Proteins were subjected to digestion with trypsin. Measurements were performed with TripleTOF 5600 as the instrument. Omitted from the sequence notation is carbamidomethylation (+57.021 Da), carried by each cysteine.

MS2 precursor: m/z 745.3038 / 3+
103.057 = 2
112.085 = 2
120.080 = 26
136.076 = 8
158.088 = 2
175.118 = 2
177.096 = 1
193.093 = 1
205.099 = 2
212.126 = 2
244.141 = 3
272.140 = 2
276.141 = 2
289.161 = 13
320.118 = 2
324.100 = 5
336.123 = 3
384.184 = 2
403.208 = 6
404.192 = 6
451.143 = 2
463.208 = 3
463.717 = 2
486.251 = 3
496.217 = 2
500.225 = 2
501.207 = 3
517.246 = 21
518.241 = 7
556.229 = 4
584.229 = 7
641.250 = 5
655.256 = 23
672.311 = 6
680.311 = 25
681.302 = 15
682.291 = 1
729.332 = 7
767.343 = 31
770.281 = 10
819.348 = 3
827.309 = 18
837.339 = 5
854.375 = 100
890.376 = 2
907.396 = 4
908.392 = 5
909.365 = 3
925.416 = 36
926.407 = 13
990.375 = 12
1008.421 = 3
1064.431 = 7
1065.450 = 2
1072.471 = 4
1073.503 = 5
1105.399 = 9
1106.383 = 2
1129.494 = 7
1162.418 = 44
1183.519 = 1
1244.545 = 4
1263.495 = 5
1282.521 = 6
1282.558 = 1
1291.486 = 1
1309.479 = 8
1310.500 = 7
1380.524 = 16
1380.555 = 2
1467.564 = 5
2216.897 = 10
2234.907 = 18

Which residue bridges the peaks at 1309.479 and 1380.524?
Gap 71.045: alanine (A), residue mass 71.037.

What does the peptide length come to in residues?
Residues: 20.

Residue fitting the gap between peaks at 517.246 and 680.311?
It works out to 163.065, which fits tyrosine (Y) (residue mass 163.063).

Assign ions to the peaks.
y1+ (175.118) | y3+ (289.161) | y4+ (403.208) | y5+ (517.246) | y6+ (680.311) | y7+ (767.343) | y8+ (854.375) | y9+ (925.416) | y9++ (463.208) | y10+ (1072.471) | y11+ (1129.494) | y12+ (1244.545) | b4+ (584.229) | b5+ (655.256) | b6+ (770.281) | b7+ (827.309) | b8+ (990.375) | b9+ (1105.399) | b10+ (1162.418) | b11+ (1309.479) | b12+ (1380.524) | b13+ (1467.564) | y3-NH3+ (272.140) | y5-NH3+ (500.225) | y8-NH3+ (837.339) | y9-H2O+ (907.396) | y9-NH3+ (908.392) | b4-H3PO4+ (486.251) | b6-H3PO4+ (672.311) | b7-H3PO4+ (729.332) | b10-H3PO4+ (1064.431) | b11-H2O+ (1291.486) | b12-H3PO4+ (1282.558) | a4+ (556.229) | int. GF (205.099) | int. DGYD (451.143) | imm F (120.080) | imm Y (136.076)

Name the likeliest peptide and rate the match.
RS[+79.9663]PYADGYDGFASSYNNGGR
How sure: 98%
Competing matches: nothing close

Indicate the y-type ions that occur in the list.
y1, y3, y4, y5, y6, y7, y8, y9, y10, y11 and y12.

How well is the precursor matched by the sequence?
Computed m/z 745.3027, giving +1.5 ppm error.

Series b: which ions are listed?
b4, b5, b6, b7, b8, b9, b10, b11, b12 and b13.